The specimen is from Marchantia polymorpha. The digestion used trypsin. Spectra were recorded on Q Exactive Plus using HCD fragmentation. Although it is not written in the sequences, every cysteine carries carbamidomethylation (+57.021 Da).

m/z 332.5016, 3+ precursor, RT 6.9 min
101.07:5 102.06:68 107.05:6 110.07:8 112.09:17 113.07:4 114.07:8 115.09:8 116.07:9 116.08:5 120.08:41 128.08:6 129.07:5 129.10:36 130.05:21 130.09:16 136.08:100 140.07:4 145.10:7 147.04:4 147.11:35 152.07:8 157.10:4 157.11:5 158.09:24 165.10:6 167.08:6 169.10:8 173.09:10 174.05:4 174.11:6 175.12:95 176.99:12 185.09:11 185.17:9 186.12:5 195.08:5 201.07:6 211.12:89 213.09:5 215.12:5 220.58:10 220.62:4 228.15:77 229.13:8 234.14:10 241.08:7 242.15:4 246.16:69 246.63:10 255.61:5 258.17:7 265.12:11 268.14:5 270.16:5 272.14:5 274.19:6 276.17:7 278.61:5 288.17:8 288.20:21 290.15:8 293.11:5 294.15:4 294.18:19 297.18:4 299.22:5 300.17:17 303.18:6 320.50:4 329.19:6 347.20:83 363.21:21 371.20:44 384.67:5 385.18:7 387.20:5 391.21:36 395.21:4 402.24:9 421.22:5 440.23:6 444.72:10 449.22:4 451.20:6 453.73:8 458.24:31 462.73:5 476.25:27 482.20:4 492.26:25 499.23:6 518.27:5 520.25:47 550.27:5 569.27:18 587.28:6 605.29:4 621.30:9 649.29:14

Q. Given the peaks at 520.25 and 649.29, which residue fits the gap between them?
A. The separation is 129.04, consistent with glutamate (E) at residue mass 129.04.

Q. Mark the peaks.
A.
m/z 136.08: Imm-Y
m/z 175.12: y1
m/z 211.12: b2-NH3
m/z 347.20: y3
m/z 228.15: b2
m/z 246.16: y2
m/z 102.06: Imm-E
m/z 520.25: b4
m/z 391.21: b3
m/z 458.24: y4-H2O
m/z 476.25: y4
m/z 492.26: a4
m/z 158.09: y1-NH3
m/z 363.21: a3
m/z 112.09: Imm-R-NH3
m/z 649.29: b5
m/z 265.12: internal YE-CO
m/z 173.09: internal TA
m/z 621.30: a5
m/z 229.13: y2-NH3
m/z 453.73: y7-H2O²⁺
m/z 145.10: internal TA-CO
m/z 587.28: y5-H2O
m/z 174.11: y3²⁺
m/z 165.10: y3-H2O²⁺
m/z 329.19: y3-H2O
m/z 462.73: y7²⁺
m/z 157.11: y1-H2O
m/z 293.11: internal YE
m/z 449.22: internal RYE
m/z 605.29: y5

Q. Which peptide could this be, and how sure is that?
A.
* ARYEETAR, 99%

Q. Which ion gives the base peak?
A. The peak at m/z 136.08 belongs to Imm-Y, i.e. the immonium ion of tyrosine.